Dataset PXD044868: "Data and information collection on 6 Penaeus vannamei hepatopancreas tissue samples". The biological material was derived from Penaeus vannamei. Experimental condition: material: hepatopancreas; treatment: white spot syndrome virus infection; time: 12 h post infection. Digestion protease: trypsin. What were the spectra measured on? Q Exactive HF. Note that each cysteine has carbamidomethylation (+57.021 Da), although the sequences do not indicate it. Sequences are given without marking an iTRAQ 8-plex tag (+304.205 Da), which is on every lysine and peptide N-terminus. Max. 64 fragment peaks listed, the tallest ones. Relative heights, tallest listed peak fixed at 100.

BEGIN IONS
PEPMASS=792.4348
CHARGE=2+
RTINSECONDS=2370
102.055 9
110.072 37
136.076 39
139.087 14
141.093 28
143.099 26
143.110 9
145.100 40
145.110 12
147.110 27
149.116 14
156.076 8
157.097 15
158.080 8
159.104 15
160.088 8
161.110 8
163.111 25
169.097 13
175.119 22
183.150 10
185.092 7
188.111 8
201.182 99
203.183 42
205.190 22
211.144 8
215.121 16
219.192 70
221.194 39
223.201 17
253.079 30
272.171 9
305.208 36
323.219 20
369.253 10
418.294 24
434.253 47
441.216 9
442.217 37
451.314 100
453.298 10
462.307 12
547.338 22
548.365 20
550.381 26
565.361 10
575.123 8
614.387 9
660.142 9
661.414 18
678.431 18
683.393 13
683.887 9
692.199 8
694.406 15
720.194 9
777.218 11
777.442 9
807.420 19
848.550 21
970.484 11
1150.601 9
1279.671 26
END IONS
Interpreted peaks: 451.314 -> y_1+ +K | 614.387 -> y_2+ +Y | 777.442 -> y_3+ +Y | 1150.601 -> y_6+ +LME | 434.253 -> b_1+ +E | 547.338 -> b_2+ +L | 807.420 -> b_4+ +ME | 970.484 -> b_5+ +Y | 102.055 -> imm. E | 136.076 -> imm. Y
Proposed peptides:
1) ELMEYYK | 99%
Matched intensity: 20%
Backbone bonds with an ion: 5 of 6
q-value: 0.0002
Protein: protein-serine/threonine phosphatase (C7M84_019507, A0A3R7LTQ4)
Position in protein: 3-9
Precursor neutral mass: 1582.855 Da
Order not shown by the fragments: M3-E4